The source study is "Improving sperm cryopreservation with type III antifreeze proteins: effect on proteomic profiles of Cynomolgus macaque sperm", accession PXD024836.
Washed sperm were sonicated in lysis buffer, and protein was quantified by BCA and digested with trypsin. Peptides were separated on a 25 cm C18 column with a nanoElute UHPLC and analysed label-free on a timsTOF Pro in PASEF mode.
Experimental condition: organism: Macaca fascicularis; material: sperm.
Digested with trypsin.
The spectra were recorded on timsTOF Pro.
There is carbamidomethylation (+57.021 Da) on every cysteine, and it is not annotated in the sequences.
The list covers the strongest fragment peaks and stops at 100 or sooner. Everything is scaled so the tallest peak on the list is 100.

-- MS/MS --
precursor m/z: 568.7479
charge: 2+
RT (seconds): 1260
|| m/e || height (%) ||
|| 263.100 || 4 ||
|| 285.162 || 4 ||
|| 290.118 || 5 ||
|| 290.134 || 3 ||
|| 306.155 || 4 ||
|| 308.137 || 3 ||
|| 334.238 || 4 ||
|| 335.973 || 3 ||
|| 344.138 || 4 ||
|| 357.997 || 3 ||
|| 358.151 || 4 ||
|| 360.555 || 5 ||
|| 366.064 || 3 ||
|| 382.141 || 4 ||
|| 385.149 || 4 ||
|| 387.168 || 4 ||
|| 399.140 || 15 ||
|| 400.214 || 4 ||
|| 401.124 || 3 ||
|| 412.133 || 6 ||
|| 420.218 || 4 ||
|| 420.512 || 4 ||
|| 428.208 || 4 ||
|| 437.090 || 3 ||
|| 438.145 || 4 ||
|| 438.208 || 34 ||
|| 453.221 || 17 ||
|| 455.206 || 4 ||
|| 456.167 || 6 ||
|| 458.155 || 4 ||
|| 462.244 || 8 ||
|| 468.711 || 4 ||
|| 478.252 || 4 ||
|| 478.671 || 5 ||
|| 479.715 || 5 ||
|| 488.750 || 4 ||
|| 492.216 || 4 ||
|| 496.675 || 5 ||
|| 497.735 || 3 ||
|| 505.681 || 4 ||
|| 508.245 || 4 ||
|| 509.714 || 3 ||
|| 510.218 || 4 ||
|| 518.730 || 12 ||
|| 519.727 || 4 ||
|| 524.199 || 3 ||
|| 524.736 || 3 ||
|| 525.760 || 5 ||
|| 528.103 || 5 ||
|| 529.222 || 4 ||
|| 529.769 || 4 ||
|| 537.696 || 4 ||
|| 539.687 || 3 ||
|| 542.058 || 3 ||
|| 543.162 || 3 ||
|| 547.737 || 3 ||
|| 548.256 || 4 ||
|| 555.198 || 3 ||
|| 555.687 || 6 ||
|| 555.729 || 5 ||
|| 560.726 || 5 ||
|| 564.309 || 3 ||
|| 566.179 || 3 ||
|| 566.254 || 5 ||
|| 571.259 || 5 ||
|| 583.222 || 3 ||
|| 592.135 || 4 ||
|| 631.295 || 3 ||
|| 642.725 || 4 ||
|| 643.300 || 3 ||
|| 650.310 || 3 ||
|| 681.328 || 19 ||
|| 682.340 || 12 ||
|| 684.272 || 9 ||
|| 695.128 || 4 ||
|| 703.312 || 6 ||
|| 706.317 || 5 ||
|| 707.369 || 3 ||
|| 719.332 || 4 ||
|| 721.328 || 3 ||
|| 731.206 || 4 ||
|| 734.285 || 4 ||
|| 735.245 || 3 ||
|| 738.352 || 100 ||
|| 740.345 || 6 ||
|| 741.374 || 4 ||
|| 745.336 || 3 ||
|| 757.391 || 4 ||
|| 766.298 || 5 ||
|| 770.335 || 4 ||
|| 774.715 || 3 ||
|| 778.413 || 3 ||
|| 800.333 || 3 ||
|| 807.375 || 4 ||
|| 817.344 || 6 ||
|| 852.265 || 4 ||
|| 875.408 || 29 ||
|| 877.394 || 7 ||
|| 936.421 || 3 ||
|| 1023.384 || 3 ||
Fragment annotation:
* 306.155 = y2 +MR
* 453.221 = y3 +F
* 681.328 = y5 +ID
* 738.352 = y6 +G
* 875.408 = y7 +H
* 438.208 = y7(2+)
* 399.140 = b3 +TCH
* 456.167 = b4 +G
* 684.272 = b6 +ID
* 721.328 = y6-NH3
* 509.714 = y8-NH3(2+)
* 438.145 = b4-H2O
* 510.218 = y8-NH3(2+) M+1
Possible peptides:
1. TCHGIDFMR 0.98
Modified residues: only the fixed ones
Formula: C47H73N15O14S2
Mass error: -7.9 ppm
Explained intensity: 40%
Bond coverage: 5 of 8
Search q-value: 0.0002
Observed mass: 1135.481 Da
Termini: one end was not made by the enzyme